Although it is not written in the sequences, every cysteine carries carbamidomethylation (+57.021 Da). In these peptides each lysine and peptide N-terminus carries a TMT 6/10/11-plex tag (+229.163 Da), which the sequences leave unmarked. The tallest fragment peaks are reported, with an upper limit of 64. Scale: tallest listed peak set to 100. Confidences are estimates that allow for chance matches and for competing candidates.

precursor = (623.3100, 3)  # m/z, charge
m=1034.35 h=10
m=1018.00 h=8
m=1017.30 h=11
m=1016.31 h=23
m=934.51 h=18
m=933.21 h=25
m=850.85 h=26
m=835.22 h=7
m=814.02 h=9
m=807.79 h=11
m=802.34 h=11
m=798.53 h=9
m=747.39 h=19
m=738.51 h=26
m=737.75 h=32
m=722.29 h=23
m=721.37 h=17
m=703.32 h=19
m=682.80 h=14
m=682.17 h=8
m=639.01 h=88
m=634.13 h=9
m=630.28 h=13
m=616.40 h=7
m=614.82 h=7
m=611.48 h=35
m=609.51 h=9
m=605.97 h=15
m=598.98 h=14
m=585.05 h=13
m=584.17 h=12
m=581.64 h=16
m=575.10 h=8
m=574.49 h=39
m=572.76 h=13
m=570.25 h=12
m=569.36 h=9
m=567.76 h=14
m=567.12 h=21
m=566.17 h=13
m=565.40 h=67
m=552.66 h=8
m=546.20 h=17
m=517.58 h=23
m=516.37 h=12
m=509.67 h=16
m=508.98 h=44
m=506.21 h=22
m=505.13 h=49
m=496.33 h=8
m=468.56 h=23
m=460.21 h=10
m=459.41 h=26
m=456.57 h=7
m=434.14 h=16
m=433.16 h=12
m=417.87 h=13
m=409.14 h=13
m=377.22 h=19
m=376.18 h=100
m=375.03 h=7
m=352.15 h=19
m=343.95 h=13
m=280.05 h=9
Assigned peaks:
376.18: y1+
505.13: y2+
721.37: y4+
417.87: y5++
933.21: b5+
1034.35: b6+
517.58: b6++
574.49: b7++
639.01: b8++
703.32: y4-H2O+
722.29: b4-H3PO4+
802.34: b4-H2O+
835.22: b5-H3PO4+
508.98: b6-H2O++
565.40: b7-H2O++
468.56: y6++ or b6-H3PO4++
First choice: M[Oxidation]ES[Phospho]FLTLESEK
Chance of being right: 0.98
Elemental formula: C73[13C]8H133N14[15N]2O29PS
Monoisotopic mass: 1866.9092 Da
Cleavages seen: 6 of 10
Precursor neutral mass: 1866.908 Da
Residues whose order the peaks leave open: M1-L5

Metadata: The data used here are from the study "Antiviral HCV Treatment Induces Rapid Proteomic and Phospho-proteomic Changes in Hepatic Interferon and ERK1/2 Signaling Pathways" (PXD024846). Material from Homo sapiens was analysed. Sample details: material: liver biopsy; clinical group: chronic hepatitis C virus infection; treatment: before and after direct-acting antiviral therapy mixed in TMT plex. Spectra from Orbitrap Fusion. Expect fragment mass errors of up to 0.5 m/z.